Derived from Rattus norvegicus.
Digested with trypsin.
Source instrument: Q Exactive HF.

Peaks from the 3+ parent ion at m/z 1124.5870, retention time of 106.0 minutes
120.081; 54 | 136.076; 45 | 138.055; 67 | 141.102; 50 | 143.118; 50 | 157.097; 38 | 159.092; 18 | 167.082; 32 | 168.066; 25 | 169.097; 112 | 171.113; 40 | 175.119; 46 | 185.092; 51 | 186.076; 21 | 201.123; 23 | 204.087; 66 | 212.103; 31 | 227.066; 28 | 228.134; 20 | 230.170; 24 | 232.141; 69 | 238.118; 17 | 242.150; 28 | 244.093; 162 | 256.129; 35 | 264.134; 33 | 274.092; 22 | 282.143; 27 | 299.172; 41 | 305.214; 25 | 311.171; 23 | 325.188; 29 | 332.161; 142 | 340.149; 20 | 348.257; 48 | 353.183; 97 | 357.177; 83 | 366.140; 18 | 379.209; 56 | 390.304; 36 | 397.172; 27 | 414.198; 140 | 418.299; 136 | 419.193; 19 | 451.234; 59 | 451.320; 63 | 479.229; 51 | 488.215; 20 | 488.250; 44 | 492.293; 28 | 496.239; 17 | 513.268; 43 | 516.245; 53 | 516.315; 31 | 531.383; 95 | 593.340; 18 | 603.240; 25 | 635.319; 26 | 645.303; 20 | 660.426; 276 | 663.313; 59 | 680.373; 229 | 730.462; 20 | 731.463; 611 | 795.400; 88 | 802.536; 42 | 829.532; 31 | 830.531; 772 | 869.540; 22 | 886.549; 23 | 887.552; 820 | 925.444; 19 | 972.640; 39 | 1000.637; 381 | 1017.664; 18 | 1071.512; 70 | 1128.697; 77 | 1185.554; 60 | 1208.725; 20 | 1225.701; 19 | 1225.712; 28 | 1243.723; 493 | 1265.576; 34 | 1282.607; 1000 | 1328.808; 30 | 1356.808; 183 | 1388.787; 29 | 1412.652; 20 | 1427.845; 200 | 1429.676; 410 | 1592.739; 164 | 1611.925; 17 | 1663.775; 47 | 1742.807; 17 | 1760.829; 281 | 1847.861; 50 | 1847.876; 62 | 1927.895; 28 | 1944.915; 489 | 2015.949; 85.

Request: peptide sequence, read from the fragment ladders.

The precursor at m/z 1124.5870, charge 3+, has a neutral mass of 3370.739 Da.

Take water plus a proton (19.018) as the start and read the y series from the C-terminus:
y1 175.119: +156.101 = R
y2 232.141: +57.022 = G
y3 379.209: +147.068 = F
y4 492.293: +113.084 = L/I
y5 593.340: +101.047 = T
y6 680.373: +87.033 = S
y7 795.400: +115.027 = D
y9 1071.512: +276.112 = perhaps E + F (order unknown)
y10 1185.554: +114.042 = N
y11 1282.607: +97.053 = P
y12 1429.676: +147.069 = F
y13 1592.739: +163.063 = Y
y14 1663.775: +71.036 = A
y15 1760.829: +97.054 = P
y16 1847.861: +87.032 = S
y17 1944.915: +97.054 = P
y18 2015.949: +71.034 = A
The whole peptide (MH+) lies 1355.80 above the last y ion, matching unidentified residues

b series, N-terminal end first, starting from the mass of a proton (1.007):
b1 418.299: +417.292 = L/I with the terminal +304.21
b2 531.383: +113.084 = L/I
b3 660.426: +129.043 = E
b4 731.463: +71.037 = A
b5 830.531: +99.068 = V
b6 887.552: +57.021 = G
b7 1000.637: +113.085 = L/I
b8 1128.697: +128.060 = Q
b9 1243.723: +115.026 = D
b10 1356.808: +113.085 = L/I
b11 1427.845: +71.037 = A
b13 1611.925: +184.080 = perhaps P + S (order unknown)

Result: [TMTpro]-LLEAVGLQDLAPSPAYFPN<gap 276.112>DSTLFGR, incomplete where a mass is shown. I and L are not distinguished.

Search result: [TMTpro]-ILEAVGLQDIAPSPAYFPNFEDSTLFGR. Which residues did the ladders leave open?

The gap of 276.112 is FE, calculated 276.111.
Peptide mass: 3370.741 Da (calculated).

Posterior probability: 99%
Labelled peaks:
* 175.12 = y1
* 232.14 = y2
* 379.21 = y3
* 492.29 = y4
* 593.34 = y5
* 680.37 = y6
* 795.40 = y7
* 1071.51 = y9
* 1185.55 = y10
* 1282.61 = y11
* 1429.68 = y12
* 1592.74 = y13
* 1663.78 = y14
* 1760.83 = y15
* 1847.86 = y16
* 1944.92 = y17
* 2015.95 = y18
* 418.30 = b1
* 531.38 = b2
* 660.43 = b3
* 731.46 = b4
* 830.53 = b5
* 887.55 = b6
* 1000.64 = b7
* 1128.70 = b8
* 1243.72 = b9
* 1356.81 = b10
* 1427.85 = b11
* 1611.93 = b13
* 1265.58 = y11-NH3
* 1412.65 = y12-NH3
* 1742.81 = y15-H2O
* 1927.90 = y17-NH3
* 869.54 = b6-H2O
* 1225.71 = b9-H2O
* 390.30 = a1
* 802.54 = a5
* 972.64 = a7
* 1328.81 = a10
* 141.10 = internal-AP-CO
* 143.12 = internal-AV-CO
* 157.10 = internal-VG
* 167.08 = internal-PS-H2O
* 169.10 = internal-AP
* 171.11 = internal-AV
* 185.09 = internal-PS
* 212.10 = internal-PN
* 228.13 = internal-AVG
* 238.12 = internal-APS-H2O
* 242.15 = internal-LQ
* 244.09 = internal-QD
* 256.13 = internal-APS
* 264.13 = internal-PSP-H2O
* 282.14 = internal-PSP
* 299.17 = internal-GLQ
* 332.16 = internal-PAY
* 353.18 = internal-APSP
* 357.18 = internal-LQD
* 414.20 = internal-GLQD
* 419.19 = internal-SPAY
* 479.23 = internal-PAYF
* 488.22 = internal-PNFE
* 516.25 = internal-PSPAY
* 603.24 = internal-PNFED
* 663.31 = internal-PSPAYF
* 120.08 = immonium F
* 136.08 = immonium Y
* 305.21 = intact tag